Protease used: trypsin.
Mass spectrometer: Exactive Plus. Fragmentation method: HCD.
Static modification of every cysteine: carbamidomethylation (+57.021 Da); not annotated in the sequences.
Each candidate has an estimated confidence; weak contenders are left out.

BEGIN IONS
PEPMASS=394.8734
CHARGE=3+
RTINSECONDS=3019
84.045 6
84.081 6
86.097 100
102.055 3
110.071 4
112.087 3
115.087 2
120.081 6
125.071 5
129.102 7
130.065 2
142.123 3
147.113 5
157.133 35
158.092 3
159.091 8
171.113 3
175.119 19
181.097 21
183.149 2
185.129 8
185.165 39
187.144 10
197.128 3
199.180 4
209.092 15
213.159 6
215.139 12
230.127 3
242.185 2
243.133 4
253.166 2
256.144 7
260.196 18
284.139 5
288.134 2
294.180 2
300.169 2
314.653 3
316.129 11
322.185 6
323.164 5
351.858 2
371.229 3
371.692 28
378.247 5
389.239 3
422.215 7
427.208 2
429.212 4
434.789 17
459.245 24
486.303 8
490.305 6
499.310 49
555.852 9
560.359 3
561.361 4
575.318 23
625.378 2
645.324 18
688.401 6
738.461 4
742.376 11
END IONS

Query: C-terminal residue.
Residue: arginine (R).

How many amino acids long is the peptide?
9 residues long.

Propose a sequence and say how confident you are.
1) EPLTPWHFR | 99%

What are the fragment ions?
* 86.097 = imm. L/I
* 371.692 = y5²⁺
* 459.245 = y3
* 175.119 = y1
* 645.324 = y4
* 209.092 = b2-H2O
* 215.139 = int LT
* 742.376 = y5
* 187.144 = int LT-CO
* 159.091 = imm. W
* 256.144 = int PW-CO
* 422.215 = y6²⁺
* 322.185 = y2
* 120.081 = imm. F
* 84.045 = imm. E-H2O
* 284.139 = int PW
* 323.164 = y4²⁺
* 110.071 = imm. H
* 314.653 = y4-NH3²⁺
* 197.128 = int LT-H2O
* 112.087 = imm. R-NH3
* 158.092 = y1-NH3
* 230.127 = y3²⁺
* 102.055 = a1
* 351.858 = y8³⁺